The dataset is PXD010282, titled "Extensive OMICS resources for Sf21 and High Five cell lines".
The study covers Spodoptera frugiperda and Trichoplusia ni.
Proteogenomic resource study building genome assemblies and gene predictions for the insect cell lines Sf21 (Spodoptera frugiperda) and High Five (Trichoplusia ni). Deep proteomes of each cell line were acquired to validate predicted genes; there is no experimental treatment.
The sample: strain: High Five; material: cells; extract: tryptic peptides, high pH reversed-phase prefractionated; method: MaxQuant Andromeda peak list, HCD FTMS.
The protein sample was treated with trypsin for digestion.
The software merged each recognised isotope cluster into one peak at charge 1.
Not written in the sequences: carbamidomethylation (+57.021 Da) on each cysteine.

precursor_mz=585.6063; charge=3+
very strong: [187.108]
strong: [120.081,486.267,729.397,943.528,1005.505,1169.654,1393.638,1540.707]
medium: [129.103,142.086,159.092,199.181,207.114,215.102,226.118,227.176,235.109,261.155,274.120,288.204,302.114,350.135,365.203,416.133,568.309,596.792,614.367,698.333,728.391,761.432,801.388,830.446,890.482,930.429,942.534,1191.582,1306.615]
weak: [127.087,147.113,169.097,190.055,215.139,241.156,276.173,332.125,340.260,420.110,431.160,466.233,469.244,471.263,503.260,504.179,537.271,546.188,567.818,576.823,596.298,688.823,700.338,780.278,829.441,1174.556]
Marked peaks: 147.113 -> y1 +K; 261.155 -> y2 +N; 486.267 -> y4 +PQ; 614.367 -> y5 +K; 761.432 -> y6 +F; 890.482 -> y7 +E; 1005.505 -> y8 +D; 503.260 -> y8++; 1191.582 -> y9 +W; 596.298 -> y9++; 1306.615 -> y10 +D; 1393.638 -> y11 +S; 1540.707 -> y12 +F; 215.102 -> b2 +DV; 129.103 -> y1-H2O; 469.244 -> y4-NH3; 1174.556 -> y9-NH3; 688.823 -> y11-NH3++; 187.108 -> a2; 207.114 -> int(FS-CO); 226.118 -> int(PQ); 235.109 -> int(FS); 274.120 -> int(DW-CO); 276.173 -> int(FK); 302.114 -> int(DW); 332.125 -> int(FSD-H2O); 350.135 -> int(FSD); 431.160 -> int(WDE); 546.188 -> int(DWDE); 120.081 -> immonium F; 159.092 -> immonium W
ID: DVFSDWDEFKPQNK (prob. 0.99)
Modified residues: none
Formula: C80H111N19O26
Theoretical neutral mass: 1753.7948 Da
Mass error: +1.3 ppm
Explained intensity: 63%
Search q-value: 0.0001
From protein: Uncharacterized protein LOC113497491 (LOC113497491, A0A7E5VWZ4)
Location: 44-57
Organism: Trichoplusia ni